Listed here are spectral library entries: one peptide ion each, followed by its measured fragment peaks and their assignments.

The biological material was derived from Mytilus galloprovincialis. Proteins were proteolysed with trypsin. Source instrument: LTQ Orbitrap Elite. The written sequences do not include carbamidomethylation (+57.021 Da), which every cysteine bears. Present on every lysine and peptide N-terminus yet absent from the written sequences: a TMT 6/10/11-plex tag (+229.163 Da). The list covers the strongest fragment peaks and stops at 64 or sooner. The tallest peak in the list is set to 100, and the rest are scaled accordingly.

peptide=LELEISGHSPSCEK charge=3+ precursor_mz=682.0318
(261.2688, 100) (257.2552, 88) (253.2418, 79) (230.1702, 68) [intact tag] (110.0713, 62) [imm. H] (714.4241, 59) [b4]
(971.5610, 50) [b7] (849.4347, 49) [y5] (914.5441, 28) [b6] (936.4664, 26) [y6] (752.3815, 23) [y4] (376.2758, 19) [y1]
(274.1875, 19) (585.3806, 14) [b3] (1207.6259, 14) (1205.6702, 13) (827.5089, 13) [b5] (1203.6797, 12)
(953.5512, 12) [b7-H2O] (505.3198, 11) [y2] (665.3486, 9) [y3] (644.3582, 7) (515.3036, 7) (1706.4834, 7)
(136.0759, 7) (343.2549, 7) [b1] (472.2986, 6) [b2] (255.2481, 6) (1727.9236, 6) (1759.9141, 6)
(225.0984, 6) (259.2624, 6) (1485.7771, 6) (1645.0410, 6) (1423.8428, 6) (175.1194, 6)
(167.0929, 6) (887.2402, 5) (1534.8018, 5) (1334.2048, 5) (1181.6022, 5) (185.0923, 5)
(759.4295, 5) (120.0808, 5) (1536.6328, 5) (1274.9517, 5) (984.0943, 5) (540.5314, 5)
(175.1563, 5) (340.2006, 5) (751.3801, 4) (248.1811, 4) (102.0549, 4) [imm. E] (317.2028, 4)
(453.8387, 4) (845.4336, 4) (837.8600, 4) (753.5615, 4) (868.8706, 4) (658.2544, 4)
(863.9174, 4) (521.7911, 4) (886.9445, 4) (913.6966, 4)
Match probability: 0.99

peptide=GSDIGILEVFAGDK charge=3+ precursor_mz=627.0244
(659.3560, 100) [b5] (772.4402, 99) [b6] (1014.5672, 43) [b8] (885.5207, 35) [b7] (766.4288, 33) [y5] (255.2605, 31)
(744.4462, 29) [a6] (548.3223, 29) [y3] (619.3594, 29) [y4] (376.2759, 28) [y1] (489.2494, 23) [b3] (120.0807, 21) [imm. F]
(460.3065, 19) (251.2479, 18) (261.2686, 18) (914.4688, 17) (230.1710, 14) [intact tag] (243.1343, 13) [LE internal]
(1736.0626, 12) (1756.9563, 11) (1650.6724, 11) (962.1915, 11) (1736.5222, 10) (601.9092, 10)
(1300.6042, 9) (1157.0280, 9) (1229.4941, 9) (1285.2874, 9) (1070.6240, 9) (918.4394, 8)
(909.3394, 8) (817.1951, 8) (985.7362, 8) (723.3542, 8) (735.8518, 8) (617.4935, 8)
(808.8836, 7) (602.3361, 7) [b4] (302.1515, 7) (206.1417, 7) (699.4904, 7) (700.4245, 7)
(271.5605, 7) (102.0548, 7) [imm. E] (471.9995, 7) (465.8987, 6) (135.8668, 6) (480.1721, 6)
(478.0084, 6) (518.2836, 6) (557.7574, 6) (415.1600, 6) (282.7811, 6) (385.5783, 6)
(153.7259, 6) (420.8389, 6) (140.4333, 6) (512.9536, 6) (273.2161, 5) (275.9979, 5)
(317.2114, 5) (271.9410, 5) (341.7308, 5) (369.1260, 5)
Match probability: 0.99

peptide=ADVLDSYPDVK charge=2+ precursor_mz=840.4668
(261.2684, 100) (743.4115, 55) [b5] (255.2604, 50) (687.4229, 48) [y4] (416.2336, 44) [b2] (230.1700, 42) [intact tag]
(830.4419, 35) [b6] (475.3432, 34) [y2] (1205.5864, 23) [b9] (376.2748, 20) [y1] (515.3030, 19) [b3] (965.5129, 16) [a7]
(937.5162, 16) [y6] (993.5063, 16) [b7] (1521.7831, 14) (850.4895, 13) [y5] (1052.5413, 13) [y7] (975.4911, 12) [b7-H2O]
(628.3869, 11) [b4] (1526.7910, 8) (301.2063, 7) [b1] (273.2116, 7) [a1] (1165.6234, 7) [y8] (487.3064, 7) [a3]
(344.2487, 6) (1525.8032, 5) (213.0867, 5) [PD internal] (136.0757, 5) [imm. Y] (802.4468, 5) [a6] (812.4301, 5) [b6-H2O]
(188.1597, 4) (1544.5516, 4) (503.2623, 4) (995.0287, 4) (1504.7964, 4) (1277.4568, 4)
(883.6927, 3) (1494.1584, 3) (1438.0874, 3) (1303.2808, 3) (1242.3341, 3) (1365.8611, 3)
(229.0938, 3) (691.0615, 3) (950.4941, 3) (1007.6815, 3) (562.2493, 3) (810.2822, 3)
(186.1528, 3) (860.4601, 3) (820.3828, 3) (173.1492, 3) (257.2676, 3) (620.2789, 3)
(341.6151, 2) (471.5598, 2) (606.8673, 2) (558.5986, 2) (550.2595, 2) (439.0584, 2)
(514.7937, 2) (718.9641, 2) (344.1196, 2) (363.5692, 2)
Match probability: 0.99